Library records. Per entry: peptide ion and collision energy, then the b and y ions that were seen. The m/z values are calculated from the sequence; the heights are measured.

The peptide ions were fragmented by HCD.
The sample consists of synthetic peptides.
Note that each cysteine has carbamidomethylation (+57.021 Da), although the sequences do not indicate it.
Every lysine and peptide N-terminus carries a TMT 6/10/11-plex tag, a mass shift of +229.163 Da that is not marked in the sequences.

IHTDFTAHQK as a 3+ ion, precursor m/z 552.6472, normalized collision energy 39
    240.66 7 b2++
    291.18 5 b3++
    321.20 41 y3++
    343.25 16 b1+
    348.70 55 b4++
    356.72 6 y4++
    376.28 59 y1+
    422.23 9 b5++
    472.76 8 b6++
    480.31 16 b2+
    504.33 100 y2+
    508.27 4 b7++
    581.36 7 b3+
    588.81 3 y8++
    641.39 30 y3+
    657.34 4 y9++
    696.39 33 b4+
    712.43 16 y4+
    813.48 6 y5+
    843.46 11 b5+
    944.50 15 b6+
    1015.54 14 b7+

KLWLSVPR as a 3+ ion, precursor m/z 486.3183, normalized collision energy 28
    175.12 24 y1+
    272.17 14 y2+
    294.22 47 b1++
    350.76 52 b2++
    371.24 4 y3+
    443.80 75 b3++
    458.27 33 y4+
    500.34 59 b4++
    543.86 85 b5++
    571.36 39 y5+
    587.43 4 b1+
    593.39 100 b6++
    641.92 9 b7++
    757.44 25 y6+
    870.52 14 y7+

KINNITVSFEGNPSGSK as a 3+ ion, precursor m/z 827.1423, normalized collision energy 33
    294.22 1 b1++
    350.76 2 b2++
    352.71 31 y5++
    376.28 12 y1+
    407.78 5 b3++
    409.73 2 y6++
    463.31 7 y2+
    464.80 26 b4++
    520.33 24 y3+
    521.34 37 b5++
    571.87 71 b6++
    587.43 4 b1+
    607.36 20 y4+
    621.40 50 b7++
    664.92 55 b8++
    700.51 2 b2+
    704.41 100 y5+
    738.45 9 b9++
    802.97 35 b10++
    814.56 2 b3+
    818.46 12 y6+
    831.48 22 b11++
    875.48 32 y7+
    888.51 37 b12++
    928.60 5 b4+
    937.03 1 b13++
    1004.52 13 y8+
    1041.68 7 b5+
    1142.73 6 b6+
    1151.59 6 y9+
    1238.62 13 y10+
    1241.80 5 b7+
    1328.83 2 b8+
    1337.69 2 y11+
    1438.74 2 y12+
    1661.96 1 b11+

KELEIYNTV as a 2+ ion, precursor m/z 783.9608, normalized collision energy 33
    118.09 1 y1+
    219.13 17 y2+
    333.18 3 y3+
    479.80 100 b4++
    496.24 1 y4+
    536.34 79 b5++
    587.43 4 b1+
    617.88 55 b6++
    674.90 66 b7++
    725.42 19 b8++
    829.55 3 b3+
    958.60 14 b4+
    1071.68 11 b5+
    1234.74 5 b6+
    1348.79 2 b7+